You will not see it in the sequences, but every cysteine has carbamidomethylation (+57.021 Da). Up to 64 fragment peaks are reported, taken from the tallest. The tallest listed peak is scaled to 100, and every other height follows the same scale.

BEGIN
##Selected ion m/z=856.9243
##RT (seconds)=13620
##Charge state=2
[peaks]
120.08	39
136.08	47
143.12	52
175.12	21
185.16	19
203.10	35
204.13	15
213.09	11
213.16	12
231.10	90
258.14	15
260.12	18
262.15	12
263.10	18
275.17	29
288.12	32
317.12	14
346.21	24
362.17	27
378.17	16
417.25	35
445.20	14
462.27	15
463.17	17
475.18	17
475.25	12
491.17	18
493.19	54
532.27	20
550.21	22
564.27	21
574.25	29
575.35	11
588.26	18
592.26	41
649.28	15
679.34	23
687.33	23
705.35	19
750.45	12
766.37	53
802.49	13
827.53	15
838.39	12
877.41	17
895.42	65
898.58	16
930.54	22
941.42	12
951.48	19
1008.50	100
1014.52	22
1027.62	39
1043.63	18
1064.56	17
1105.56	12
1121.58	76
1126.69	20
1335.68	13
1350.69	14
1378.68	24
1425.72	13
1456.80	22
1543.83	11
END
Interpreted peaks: none
Best hit: no peptide assigned
Neutral mass: 1711.834 Da

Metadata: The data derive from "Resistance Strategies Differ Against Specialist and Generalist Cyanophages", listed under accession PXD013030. The sample: organism: Synechococcus; treatment: cyanophage infection. The digesting enzyme was trypsin. Precursors were fragmented using HCD; instrument: Q Exactive.